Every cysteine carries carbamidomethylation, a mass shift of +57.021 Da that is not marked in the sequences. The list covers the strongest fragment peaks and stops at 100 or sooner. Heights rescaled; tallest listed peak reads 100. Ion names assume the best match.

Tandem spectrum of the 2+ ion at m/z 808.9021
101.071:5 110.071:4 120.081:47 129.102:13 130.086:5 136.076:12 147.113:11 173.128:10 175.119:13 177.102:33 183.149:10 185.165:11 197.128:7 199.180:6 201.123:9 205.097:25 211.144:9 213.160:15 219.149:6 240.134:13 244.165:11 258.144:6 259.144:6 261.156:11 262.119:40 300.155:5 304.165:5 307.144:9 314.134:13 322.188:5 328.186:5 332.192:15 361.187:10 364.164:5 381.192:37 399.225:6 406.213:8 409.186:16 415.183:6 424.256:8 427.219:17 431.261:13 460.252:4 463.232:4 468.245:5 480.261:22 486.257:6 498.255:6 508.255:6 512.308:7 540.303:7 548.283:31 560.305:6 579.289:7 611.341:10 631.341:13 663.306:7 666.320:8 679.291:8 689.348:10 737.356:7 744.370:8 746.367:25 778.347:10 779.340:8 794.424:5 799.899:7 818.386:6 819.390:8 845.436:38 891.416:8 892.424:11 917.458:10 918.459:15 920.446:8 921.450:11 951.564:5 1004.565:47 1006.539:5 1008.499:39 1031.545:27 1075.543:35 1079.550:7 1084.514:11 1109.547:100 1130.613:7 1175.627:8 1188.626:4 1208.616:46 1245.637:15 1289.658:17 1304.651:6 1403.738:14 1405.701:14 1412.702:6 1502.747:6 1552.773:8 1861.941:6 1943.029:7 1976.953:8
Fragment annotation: 147.113 is y1, 261.156 is y2, 332.192 is y3, 431.261 is y4, 560.305 is y5, 631.341 is y6, 746.367 is y7, 845.436 is y8, 1008.499 is y9, 1109.547 is y10, 1208.616 is y11, 1412.702 is y13, 205.097 is b2, 262.119 is b3, 409.186 is b4, 508.255 is b5, 129.102 is y1-H2O, 130.086 is y1-NH3, 177.102 is a2, 381.192 is a4, 480.261 is a5, 799.899 is p-H2O++, 300.155 is int AEV, 304.165 is int GFV, 415.183 is int VDAE, 120.081 is imm(F), 136.076 is imm(Y)
Likeliest peptide: GFGFVTYVDAEVANK
Reliability: 99%
Mods: none
Theoretical neutral mass: 1615.7882 Da
Share of listed intensity explained: 45%
Bonds covered: 13 of 14
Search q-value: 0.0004
Source protein: Heterogeneous nuclear ribonucleoprotein 1-like (LOC104223612, A0A1U7WFE5)
Residues the ladder does not order: G1-F2

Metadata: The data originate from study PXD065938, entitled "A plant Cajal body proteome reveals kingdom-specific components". Material from Nicotiana benthamiana was analysed. Sample details: material: leaf nuclear fractions and isolated Cajal bodies; extract: fluorescence-activated sorted nuclei and particles, crosslink reversed; method: label-free, Orbitrap Exploris 480, top20 HCD; pooled peak list. The proteins had been digested by trypsin. The peak lists were processed by MaxQuant, which moves fragments of known charge to their 1+ m/z.